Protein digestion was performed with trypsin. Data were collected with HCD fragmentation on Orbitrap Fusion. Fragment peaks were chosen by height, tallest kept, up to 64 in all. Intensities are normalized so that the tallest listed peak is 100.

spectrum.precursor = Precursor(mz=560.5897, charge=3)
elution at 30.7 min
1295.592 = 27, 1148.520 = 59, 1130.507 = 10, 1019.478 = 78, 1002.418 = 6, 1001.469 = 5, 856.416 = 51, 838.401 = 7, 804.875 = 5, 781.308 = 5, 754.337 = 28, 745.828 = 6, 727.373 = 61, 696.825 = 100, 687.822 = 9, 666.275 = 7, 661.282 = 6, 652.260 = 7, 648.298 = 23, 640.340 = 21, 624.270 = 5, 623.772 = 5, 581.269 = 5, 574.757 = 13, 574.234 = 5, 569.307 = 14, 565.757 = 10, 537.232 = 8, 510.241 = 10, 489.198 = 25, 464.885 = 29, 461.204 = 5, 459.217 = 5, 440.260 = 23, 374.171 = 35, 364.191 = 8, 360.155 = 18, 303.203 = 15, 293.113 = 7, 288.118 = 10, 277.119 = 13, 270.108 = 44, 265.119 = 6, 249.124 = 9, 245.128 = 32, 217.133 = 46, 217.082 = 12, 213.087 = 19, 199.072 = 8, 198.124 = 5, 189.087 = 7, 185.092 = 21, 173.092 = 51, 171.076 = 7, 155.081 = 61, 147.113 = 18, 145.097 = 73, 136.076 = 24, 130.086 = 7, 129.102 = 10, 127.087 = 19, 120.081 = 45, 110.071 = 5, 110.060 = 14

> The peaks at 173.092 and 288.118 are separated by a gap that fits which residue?
Taking the difference yields 115.026, in agreement with aspartate (D), residue mass 115.027.

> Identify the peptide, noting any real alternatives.
1. ATDPFEYESAEHGVK (0.99)

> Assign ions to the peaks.
110.071 (immonium H) | 120.081 (immonium F) | 129.102 (y1-18) | 130.086 (y1-17) | 136.076 (immonium Y) | 145.097 (a2) | 147.113 (y1) | 155.081 (b2-18) | 173.092 (b2) | 185.092 (int(DP-28)) | 189.087 (int(TD-28)) | 199.072 (int(TD-18)) | 213.087 (int(DP)) | 217.082 (int(TD)) | 217.133 (int(PF-28)) | 245.128 (int(PF)) | 249.124 (int(FE-28)) | 265.119 (int(EY-28)) | 270.108 (b3-18) | 277.119 (int(FE)) | 288.118 (b3) | 293.113 (int(EY)) | 303.203 (y3) | 360.155 (int(DPF)) | 364.191 (y7(2+)) | 374.171 (int(PFE)) | 440.260 (y4) | 461.204 (int(TDPF)) | 464.885 (y12(3+)) | 489.198 (int(DPFE)) | 510.241 (y9(2+)) | 537.232 (int(PFEY)) | 565.757 (y10-18(2+)) | 569.307 (y5) | 640.340 (y6) | 648.298 (y11(2+)) | 661.282 (b6) | 666.275 (int(PFEYE)) | 687.822 (y12-18(2+)) | 696.825 (y12(2+)) | 727.373 (y7) | 745.828 (y13-17(2+)) | 754.337 (y13(2+)) | 838.401 (y8-18) | 856.416 (y8) | 1001.469 (y9-18) | 1019.478 (y9) | 1130.507 (y10-18) | 1148.520 (y10) | 1295.592 (y11)